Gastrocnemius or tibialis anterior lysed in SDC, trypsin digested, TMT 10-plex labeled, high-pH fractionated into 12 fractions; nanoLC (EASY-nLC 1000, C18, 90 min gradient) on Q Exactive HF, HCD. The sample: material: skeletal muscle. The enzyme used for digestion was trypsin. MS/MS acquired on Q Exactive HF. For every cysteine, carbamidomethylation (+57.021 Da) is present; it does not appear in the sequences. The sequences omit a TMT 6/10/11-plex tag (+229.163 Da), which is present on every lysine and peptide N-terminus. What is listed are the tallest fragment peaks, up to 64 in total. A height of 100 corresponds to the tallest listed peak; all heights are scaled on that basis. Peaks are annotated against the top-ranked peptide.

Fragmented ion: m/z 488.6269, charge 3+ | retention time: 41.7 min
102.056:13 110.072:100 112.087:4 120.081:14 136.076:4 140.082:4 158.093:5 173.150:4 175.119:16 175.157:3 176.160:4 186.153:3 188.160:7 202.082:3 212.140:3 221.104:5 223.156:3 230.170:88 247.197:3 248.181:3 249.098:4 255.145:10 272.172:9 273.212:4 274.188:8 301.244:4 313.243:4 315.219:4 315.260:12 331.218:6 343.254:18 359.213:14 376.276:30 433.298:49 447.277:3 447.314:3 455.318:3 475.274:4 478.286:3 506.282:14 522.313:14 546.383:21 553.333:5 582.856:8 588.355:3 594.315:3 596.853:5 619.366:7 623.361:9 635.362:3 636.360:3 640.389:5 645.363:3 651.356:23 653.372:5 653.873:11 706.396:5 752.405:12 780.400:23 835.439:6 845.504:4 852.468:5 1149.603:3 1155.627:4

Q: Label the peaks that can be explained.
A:
175.119 → y1
272.172 → y2
315.219 → y3^2
845.504 → y5
553.333 → y7^2
359.213 → b1
506.282 → b2
619.366 → b3
706.396 → b4
835.439 → b5
596.853 → b6^2
158.093 → y1-NH3
255.145 → y2-NH3
331.218 → a1
478.286 → a2
102.056 → imm. E
112.087 → imm. R-NH3
120.081 → imm. F
230.170 → whole tag

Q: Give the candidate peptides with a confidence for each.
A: EFLSEKPR [0.99]

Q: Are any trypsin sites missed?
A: None.

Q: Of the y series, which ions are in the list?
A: y1, y2, y3, y5 and y7.

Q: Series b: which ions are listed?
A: b1, b2, b3, b4, b5 and b6.

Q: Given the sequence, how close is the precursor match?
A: The calculated m/z equals 488.6256; accordingly, the error equals +2.7 ppm.